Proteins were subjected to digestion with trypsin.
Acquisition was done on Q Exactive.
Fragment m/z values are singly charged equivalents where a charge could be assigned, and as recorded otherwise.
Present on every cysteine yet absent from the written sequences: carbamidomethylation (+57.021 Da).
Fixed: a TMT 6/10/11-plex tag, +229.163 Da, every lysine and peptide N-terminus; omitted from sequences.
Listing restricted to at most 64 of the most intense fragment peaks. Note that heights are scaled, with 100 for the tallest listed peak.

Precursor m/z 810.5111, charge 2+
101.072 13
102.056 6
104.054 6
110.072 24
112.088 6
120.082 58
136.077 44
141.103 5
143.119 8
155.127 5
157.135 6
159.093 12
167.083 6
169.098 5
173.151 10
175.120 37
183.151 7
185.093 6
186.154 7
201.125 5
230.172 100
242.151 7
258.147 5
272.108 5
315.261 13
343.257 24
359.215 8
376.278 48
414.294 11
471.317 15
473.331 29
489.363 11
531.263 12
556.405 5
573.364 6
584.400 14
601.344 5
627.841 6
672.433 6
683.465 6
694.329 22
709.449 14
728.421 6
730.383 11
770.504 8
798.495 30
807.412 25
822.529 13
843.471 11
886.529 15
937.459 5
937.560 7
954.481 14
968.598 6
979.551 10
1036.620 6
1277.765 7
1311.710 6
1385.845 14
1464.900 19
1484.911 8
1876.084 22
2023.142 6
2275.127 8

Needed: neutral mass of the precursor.
1619.008 Da; that is (m/z − 1.00728) times 2.

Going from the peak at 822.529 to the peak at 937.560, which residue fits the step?
The gap amounts to 115.031; the matching residue is aspartate (D) at residue mass 115.027.

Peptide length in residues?
A total of 11 residues.

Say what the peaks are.
136.077: imm Y
230.172: intact tag
242.151: internal AGL
315.261: a1
343.257: b1
376.278: y1
414.294: b2
471.317: b3
489.363: y2
556.405: a4
584.400: b4
683.465: b5
709.449: y4
770.504: a6
798.495: b6
822.529: y5
937.560: y6
968.598: b8
1036.620: y7
1277.765: y10

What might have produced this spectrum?
  LAGLVDIGYIK [almost certain]

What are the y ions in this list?
y1, y2, y4, y5, y6, y7 and y10.

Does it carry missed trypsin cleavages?
Count: 0.

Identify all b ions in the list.
b1, b2, b3, b4, b5, b6 and b8.

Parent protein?
Hydrogenase (PHG065, Q7WXQ3), residues 404 to 414.